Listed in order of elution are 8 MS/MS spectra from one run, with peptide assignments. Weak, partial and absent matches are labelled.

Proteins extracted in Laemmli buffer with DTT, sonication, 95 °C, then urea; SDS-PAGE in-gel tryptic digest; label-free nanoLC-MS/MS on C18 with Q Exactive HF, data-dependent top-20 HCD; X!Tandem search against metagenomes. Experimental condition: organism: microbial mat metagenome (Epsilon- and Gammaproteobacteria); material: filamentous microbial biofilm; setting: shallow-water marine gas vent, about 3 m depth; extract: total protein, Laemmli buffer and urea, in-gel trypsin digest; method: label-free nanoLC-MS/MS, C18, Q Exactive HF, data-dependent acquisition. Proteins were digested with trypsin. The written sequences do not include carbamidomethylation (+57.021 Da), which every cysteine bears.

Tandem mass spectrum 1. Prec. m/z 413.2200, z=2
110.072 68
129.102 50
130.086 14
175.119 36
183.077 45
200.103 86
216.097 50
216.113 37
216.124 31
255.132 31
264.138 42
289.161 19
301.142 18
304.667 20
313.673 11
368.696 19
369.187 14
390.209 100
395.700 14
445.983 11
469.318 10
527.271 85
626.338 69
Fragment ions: -
Assignment: no confident match

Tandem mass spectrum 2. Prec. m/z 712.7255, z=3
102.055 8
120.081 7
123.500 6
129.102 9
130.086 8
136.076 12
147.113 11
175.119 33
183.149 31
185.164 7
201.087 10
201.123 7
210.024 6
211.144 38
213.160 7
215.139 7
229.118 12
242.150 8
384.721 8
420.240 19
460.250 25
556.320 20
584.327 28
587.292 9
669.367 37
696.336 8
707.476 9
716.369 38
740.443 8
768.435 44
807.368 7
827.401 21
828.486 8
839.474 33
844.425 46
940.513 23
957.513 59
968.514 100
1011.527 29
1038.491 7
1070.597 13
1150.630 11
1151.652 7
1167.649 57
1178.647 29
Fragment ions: y1+ +R (175.119), y4+ +GLD (460.250), y6+ +QQ (716.369), y7+ +Q (844.425), y8+ +I (957.513), y9+ +I (1070.597), y10+ +P (1167.649), y10++ (584.327), b6+ (669.367), b7+ +V (768.435), b7++ (384.721), b8+ +A (839.474), b8++ (420.240), b9+ +E (968.514), b11+ +PI (1178.647), y7-NH3+ (827.401), y10-NH3+ (1150.630), b2-NH3++ (120.081), a7+ (740.443), a9+ (940.513), int. PI-CO (183.149), int. AE (201.087), int. LD-CO (201.123), int. PI (211.144), int. LD (229.118), int. IQ (242.150), imm(E) (102.055)
Assignment: RVNELGVAEPIIQQQGLDR at M+1 (confident)
Backbone bonds with an ion: 10 of 18

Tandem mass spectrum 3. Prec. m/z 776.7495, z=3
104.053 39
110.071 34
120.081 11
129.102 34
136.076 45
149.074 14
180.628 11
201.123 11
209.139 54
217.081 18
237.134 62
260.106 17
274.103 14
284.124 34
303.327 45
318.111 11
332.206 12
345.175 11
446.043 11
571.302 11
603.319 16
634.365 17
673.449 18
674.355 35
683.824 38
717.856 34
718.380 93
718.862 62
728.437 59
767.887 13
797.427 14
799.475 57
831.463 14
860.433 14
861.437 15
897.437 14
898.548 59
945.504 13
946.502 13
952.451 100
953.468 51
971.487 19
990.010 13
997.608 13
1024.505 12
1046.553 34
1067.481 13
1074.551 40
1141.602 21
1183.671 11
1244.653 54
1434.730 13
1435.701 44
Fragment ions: y7+ (718.380), y8+ +I (831.463), y9+ +N (945.504), y10+ +E (1074.551), y12+ +GI (1244.653), y19++ (990.010), y20++ +I (1046.553), b2+ +HV (237.134), b6+ (634.365), b7+ +Y (797.427), b9+ +SS (971.487), b11+ +IG (1141.602), b11++ (571.302), y1-H2O+ (129.102), b3-H2O+ (332.206), a2+ (209.139), int. SSIG (345.175), imm(H) (110.071), imm(Y) (136.076), y9+ isotope (946.502)
Assignment: HVIGLNYSSIGIENIGGK[+14.0157]SNNK (likely)

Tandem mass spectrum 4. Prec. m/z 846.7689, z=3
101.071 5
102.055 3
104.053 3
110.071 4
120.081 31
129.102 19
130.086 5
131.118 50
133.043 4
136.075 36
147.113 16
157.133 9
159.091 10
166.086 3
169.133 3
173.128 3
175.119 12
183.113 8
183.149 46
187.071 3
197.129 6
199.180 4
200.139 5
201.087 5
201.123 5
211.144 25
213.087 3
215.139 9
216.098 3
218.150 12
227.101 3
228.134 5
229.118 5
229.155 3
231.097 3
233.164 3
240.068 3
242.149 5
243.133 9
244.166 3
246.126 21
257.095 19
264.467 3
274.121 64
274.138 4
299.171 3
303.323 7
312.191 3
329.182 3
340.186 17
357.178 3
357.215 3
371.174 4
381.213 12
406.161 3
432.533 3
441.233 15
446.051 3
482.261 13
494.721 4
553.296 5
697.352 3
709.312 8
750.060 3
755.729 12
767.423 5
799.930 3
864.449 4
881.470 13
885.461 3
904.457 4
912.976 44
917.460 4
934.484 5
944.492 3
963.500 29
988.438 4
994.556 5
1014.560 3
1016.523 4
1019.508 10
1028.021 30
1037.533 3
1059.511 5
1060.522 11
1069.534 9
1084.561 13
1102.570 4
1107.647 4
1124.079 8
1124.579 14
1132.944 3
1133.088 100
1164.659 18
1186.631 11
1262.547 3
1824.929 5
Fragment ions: y1+ +K (147.113), y2+ +A (218.150), y3+ +Y (381.213), y4+ +T (482.261), y5+ +A (553.296), y7+ +TL (767.423), y8+ +N (881.470), y9+ +I (994.556), y10+ +L (1107.647), y11+ +G (1164.659), y16++ (864.449), y17+ +P (1824.929), y17++ (912.976), y18++ +T (963.500), y19++ +E (1028.021), y20++ +I (1084.561), y21++ +P (1133.088), y21+++ (755.729), b2+ +IC (274.121), b3+ +P (371.174), y1-H2O+ (129.102), y1-NH3+ (130.086), y2-H2O+ (200.139), y2-NH3+ (201.123), y17-NH3++ (904.457), y19-NH3++ (1019.508), y21-H2O++ (1124.079), y21-NH3++ (1124.579), a2+ (246.126), int. PI-CO (183.149), int. TL-H2O (197.129), int. PI (211.144), int. ET-H2O (213.087), int. TL (215.139), int. NT (216.098), int. NI (228.134), int. ET (231.097), int. IE (243.133), int. INT (329.182), int. PIE (340.186), int. PIET (441.233), imm(Q) (101.071), imm(E) (102.055), imm(C(cam)) (133.043), imm(Y) (136.075)
Assignment: ICPIETPEGQNIGLINTLATYAK with a sodium ion in place of a proton (+21.982 Da); the site is not settled (probable)

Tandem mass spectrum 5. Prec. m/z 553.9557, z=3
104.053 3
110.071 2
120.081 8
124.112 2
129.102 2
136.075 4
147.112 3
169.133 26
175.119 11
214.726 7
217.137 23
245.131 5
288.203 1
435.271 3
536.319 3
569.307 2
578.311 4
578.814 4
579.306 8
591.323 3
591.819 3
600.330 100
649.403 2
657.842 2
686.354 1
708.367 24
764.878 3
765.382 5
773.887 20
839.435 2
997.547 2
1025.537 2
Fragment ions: y1+ +R (175.119), y2+ +I (288.203), y3+ +F (435.271), y4+ +T (536.319), y5+ +L (649.403), y11++ (657.842), y12++ +T (708.367), y13++ +M (773.887), b2+ +IM (245.131), y13-H2O++ (764.878), y13-NH3++ (765.382), a2+ (217.137), imm(M) (104.053), imm(F) (120.081)
Assignment: IMTDPFVGQLTFIR, carrying a sodium ion in place of a proton (+21.982 Da) at an undetermined site (probable)

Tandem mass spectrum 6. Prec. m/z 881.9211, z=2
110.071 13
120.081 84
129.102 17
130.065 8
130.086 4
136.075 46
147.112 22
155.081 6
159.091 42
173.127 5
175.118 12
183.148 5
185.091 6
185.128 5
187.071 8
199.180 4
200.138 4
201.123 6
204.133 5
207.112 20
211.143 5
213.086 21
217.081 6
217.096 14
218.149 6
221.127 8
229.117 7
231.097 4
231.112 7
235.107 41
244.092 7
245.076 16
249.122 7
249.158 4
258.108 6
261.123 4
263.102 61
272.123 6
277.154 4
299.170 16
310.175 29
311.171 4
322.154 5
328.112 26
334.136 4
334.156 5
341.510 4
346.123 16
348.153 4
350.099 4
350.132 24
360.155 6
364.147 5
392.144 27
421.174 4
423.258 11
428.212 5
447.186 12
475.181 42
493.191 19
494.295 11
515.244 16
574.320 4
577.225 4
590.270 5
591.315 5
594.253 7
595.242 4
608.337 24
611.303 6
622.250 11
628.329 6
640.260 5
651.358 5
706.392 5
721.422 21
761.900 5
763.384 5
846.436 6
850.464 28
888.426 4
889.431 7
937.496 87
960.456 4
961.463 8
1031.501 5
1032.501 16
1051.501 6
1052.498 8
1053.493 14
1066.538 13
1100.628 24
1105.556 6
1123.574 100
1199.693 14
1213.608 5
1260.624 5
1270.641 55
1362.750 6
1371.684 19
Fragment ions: y1+ +K (147.112), y2+ +Y (310.175), y3+ +L (423.258), y4+ +A (494.295), y5+ +N (608.337), y7+ +E[+14.0157]V (850.464), y8+ +S (937.496), y9+ +W (1123.574), y10+ +F (1270.641), y11+ +T (1371.684), b2+ +FD (263.102), b3+ +E (392.144), b4+ +T (493.191), b5+ +F (640.260), y1-H2O+ (129.102), y1-NH3+ (130.086), y5-NH3+ (591.315), y9-H2O+ (1105.556), b4-H2O+ (475.181), b5-H2O+ (622.250), a2+ (235.107), a3+ (364.147), int. AL (185.128), int. ET-H2O (213.086), int. DE-CO (217.081), int. TF-CO (221.127), int. ET (231.097), int. TF-H2O (231.112), int. DE (245.076), int. TF (249.122), int. LY-CO (249.158), int. LY (277.154), int. NAL (299.170), int. DET-H2O (328.112), int. FW (334.156), int. DET (346.123), int. E[+14.0157]VNA (428.212), imm(F) (120.081), imm(Y) (136.075), imm(W) (159.091)
Assignment: FDETFWSE[+14.0157]VNALYK (unlikely)

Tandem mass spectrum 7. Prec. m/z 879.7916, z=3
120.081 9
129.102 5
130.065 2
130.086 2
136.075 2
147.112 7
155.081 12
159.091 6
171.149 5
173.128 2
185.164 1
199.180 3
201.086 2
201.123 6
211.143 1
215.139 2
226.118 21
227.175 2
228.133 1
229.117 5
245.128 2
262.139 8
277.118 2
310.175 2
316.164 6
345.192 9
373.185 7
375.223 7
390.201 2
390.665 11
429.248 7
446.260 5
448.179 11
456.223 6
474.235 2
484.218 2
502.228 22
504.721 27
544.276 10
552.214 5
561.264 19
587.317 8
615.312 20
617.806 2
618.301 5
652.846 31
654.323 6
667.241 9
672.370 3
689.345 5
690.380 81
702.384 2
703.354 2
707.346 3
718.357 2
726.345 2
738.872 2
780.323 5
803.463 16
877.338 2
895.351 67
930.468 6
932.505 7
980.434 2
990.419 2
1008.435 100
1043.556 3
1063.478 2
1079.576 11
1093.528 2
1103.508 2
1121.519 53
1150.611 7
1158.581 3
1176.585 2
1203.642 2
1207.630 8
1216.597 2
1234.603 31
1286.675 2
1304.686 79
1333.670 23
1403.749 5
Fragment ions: -
Assignment: unknown

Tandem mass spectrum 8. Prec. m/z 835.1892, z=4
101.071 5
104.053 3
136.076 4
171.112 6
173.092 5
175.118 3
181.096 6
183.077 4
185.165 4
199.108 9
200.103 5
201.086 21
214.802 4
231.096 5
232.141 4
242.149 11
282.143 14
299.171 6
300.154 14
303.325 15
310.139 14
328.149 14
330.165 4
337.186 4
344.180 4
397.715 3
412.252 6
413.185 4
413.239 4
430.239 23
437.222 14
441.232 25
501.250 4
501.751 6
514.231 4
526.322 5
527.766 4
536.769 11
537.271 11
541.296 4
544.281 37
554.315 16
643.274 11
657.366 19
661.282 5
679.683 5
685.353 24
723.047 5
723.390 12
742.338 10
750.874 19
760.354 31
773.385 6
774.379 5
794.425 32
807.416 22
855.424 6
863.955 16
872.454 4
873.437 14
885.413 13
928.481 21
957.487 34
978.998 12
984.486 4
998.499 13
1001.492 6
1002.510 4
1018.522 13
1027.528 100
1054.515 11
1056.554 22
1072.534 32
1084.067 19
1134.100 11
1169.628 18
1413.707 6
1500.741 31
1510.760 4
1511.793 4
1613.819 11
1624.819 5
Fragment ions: y1+ +R (175.118), y2+ +G (232.141), y4+ +PT (430.239), y5+ +N (544.281), y6+ +I (657.366), y7+ +H (794.425), y7++ (397.715), y8+ +Y (957.487), y9+ +V (1056.554), y10+ +I (1169.628), y17++ (978.998), y18+++ +P (685.353), y19++ +I (1084.067), y19+++ (723.047), b2+ +EA (201.086), b3+ +V (300.154), b6+ +MTE (661.282), b7+ +V (760.354), b8+ +I (873.437), b19++ (1027.528), b27+++ (1002.510), b2-H2O+ (183.077), b3-H2O+ (282.143), b4-H2O+ (413.185), b5-H2O+ (514.231), b6-H2O+ (643.274), b7-H2O+ (742.338), b8-H2O+ (855.424), b19-H2O++ (1018.522), a2+ (173.092), int. AV (171.112), int. PT-H2O (181.096), int. PT (199.108), int. TE (231.096), int. TEV (330.165), imm(M) (104.053), imm(Y) (136.076)
Assignment: EAVMTEVIKAVIPS[+27.9949]ELLSDDIVYHINPTGR (possible); alternatively EAVMTEVIKAVIPSELLS[+27.9949]DDIVYHINPTGR (possible); alternatively EAVMTEVIK[+27.9949]AVIPSELLSDDIVYHINPTGR (unlikely)